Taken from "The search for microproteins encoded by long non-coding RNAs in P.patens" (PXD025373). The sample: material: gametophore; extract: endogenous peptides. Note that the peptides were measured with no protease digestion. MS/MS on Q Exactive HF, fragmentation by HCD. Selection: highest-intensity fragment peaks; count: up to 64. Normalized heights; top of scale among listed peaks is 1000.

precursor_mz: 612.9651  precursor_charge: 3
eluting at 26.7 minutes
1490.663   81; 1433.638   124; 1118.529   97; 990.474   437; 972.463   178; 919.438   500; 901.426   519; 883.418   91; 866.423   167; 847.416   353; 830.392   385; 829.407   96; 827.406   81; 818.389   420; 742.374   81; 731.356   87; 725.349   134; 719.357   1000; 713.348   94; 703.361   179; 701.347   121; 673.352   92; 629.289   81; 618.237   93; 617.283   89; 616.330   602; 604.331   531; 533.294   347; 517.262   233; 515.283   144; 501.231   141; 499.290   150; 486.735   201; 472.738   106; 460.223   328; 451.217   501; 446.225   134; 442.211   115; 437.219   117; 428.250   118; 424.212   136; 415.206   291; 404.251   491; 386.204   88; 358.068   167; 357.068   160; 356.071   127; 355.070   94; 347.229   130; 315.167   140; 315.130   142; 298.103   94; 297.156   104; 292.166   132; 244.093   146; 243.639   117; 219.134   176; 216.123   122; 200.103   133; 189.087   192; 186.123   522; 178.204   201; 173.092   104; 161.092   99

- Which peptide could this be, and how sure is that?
  STEKAVSDTAQDAEGKLS (prob. 0.99)

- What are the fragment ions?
  161.092 (a2+) | 173.092 (int TA) | 186.123 (int GK) | 189.087 (b2+) | 200.103 (int AQ) | 219.134 (y2+) | 244.093 (int QD) | 297.156 (int EGK-H2O) | 315.130 (int AQD) | 315.167 (int EGK) | 347.229 (y3+) | 386.204 (int AEGK) | 404.251 (y4+) | 415.206 (y8-H2O++) | 424.212 (y8++) | 428.250 (int EKAV) | 446.225 (b4+) | 451.217 (b9-H2O++) | 460.223 (b9++) | 486.735 (b10-H2O++) | 515.283 (y5-H2O+) | 517.262 (b5+) | 533.294 (y5+) | 604.331 (y6+) | 616.330 (b6+) | 617.283 (b12++) | 701.347 (y7-H2O+) | 703.361 (b7+) | 719.357 (y7+) | 818.389 (b8+) | 829.407 (y8-H2O+) | 830.392 (y8-NH3+) | 847.416 (y8+) | 866.423 (b17++) | 901.426 (b9-H2O+) | 919.438 (b9+) | 972.463 (b10-H2O+) | 990.474 (b10+) | 1118.529 (b11+) | 1433.638 (b14+) | 1490.663 (b15+)

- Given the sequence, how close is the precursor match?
  Theory gives m/z 612.9656; the error is then -0.8 ppm.